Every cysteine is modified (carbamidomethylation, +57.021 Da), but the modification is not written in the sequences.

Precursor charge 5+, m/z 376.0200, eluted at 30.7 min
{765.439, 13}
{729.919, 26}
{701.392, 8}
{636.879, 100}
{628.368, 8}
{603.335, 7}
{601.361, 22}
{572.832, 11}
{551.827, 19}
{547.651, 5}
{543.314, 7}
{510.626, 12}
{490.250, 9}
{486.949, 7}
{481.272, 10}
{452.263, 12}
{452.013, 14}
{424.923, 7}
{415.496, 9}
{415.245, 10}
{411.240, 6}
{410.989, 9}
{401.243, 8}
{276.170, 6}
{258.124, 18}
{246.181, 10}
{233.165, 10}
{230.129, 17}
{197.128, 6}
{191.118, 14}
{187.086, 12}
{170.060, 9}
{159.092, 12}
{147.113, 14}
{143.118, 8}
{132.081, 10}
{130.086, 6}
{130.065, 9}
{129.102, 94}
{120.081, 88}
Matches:
* AFKAWAVARLSQRFPK: 0.90
Mods: none
Chemical formula: C89H138N26O19
Mass error: +0.2 ppm
Matched intensity: 73%
Bonds covered: 6 of 15
Protein match: Albumin (ALB, P02768)
Protein positions: 234-249
Measured neutral mass: 1875.064 Da
Residues the ladder does not order: A1-K3, A8-P15
Peak labels:
120.081 → F immonium
129.102 → y1-H2O
130.086 → y1-NH3
147.113 → y1
159.092 → W immonium
191.118 → a2
230.129 → AW-CO internal
258.124 → AW internal
276.170 → FK internal
401.243 → y10+++
424.923 → y11+++
486.949 → y12+++
510.626 → y13+++
543.314 → y9-NH3++
551.827 → y9++
601.361 → y10++
628.368 → y11-NH3++
636.879 → y11++
729.919 → y12++
765.439 → y13++

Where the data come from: Material from Homo sapiens was analysed. Recorded for this sample: material: blood plasma; clinical group: obesity; extract: undepleted plasma digest. Proteolysis: trypsin. Fragmentation method: HCD.